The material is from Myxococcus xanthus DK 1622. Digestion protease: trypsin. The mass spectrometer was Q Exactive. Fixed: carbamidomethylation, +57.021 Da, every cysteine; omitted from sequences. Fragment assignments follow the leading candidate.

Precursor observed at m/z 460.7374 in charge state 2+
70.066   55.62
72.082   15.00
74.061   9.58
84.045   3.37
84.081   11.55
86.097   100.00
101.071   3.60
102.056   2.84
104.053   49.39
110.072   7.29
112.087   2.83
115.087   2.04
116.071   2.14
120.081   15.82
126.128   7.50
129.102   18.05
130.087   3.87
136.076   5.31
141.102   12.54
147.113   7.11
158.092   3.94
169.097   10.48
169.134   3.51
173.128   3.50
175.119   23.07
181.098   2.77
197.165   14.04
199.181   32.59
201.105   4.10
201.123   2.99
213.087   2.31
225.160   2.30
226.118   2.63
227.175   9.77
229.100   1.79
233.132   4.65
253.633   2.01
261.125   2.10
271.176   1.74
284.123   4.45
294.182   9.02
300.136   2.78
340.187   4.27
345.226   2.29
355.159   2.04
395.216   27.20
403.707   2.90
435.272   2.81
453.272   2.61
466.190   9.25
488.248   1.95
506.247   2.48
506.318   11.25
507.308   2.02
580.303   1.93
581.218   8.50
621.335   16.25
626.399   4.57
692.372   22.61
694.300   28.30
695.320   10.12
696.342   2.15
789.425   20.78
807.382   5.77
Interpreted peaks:
70.066	immonium P
86.097	immonium L/I
104.053	immonium M
112.087	immonium R-NH3
120.081	immonium F
141.102	int PA-CO
158.092	y1-NH3+
169.097	int PA
175.119	y1+
201.105	a2+
229.100	b2+
271.176	y2-NH3+
284.123	int PAD
300.136	b3+
355.159	int PADA
395.216	y7++
435.272	y3+
621.335	y5+
692.372	y6+
789.425	y7+
Candidate peptides:
1) MPADAFLR, 99%
Molecular formula: C41H65N11O11S | Explained intensity: 56% | Cleavages seen: 5 of 7 | Taxon: Myxococcus xanthus | Neutral mass: 919.460 Da | Order taken from the database: D4-A5, F6-L7
Looks chimeric with: LLLDCMR, 2+, precursor 460.74. Ions: b2+ 227.175, y3+ 466.190, y4+ 581.218, y5+ 694.300, y6+ 807.382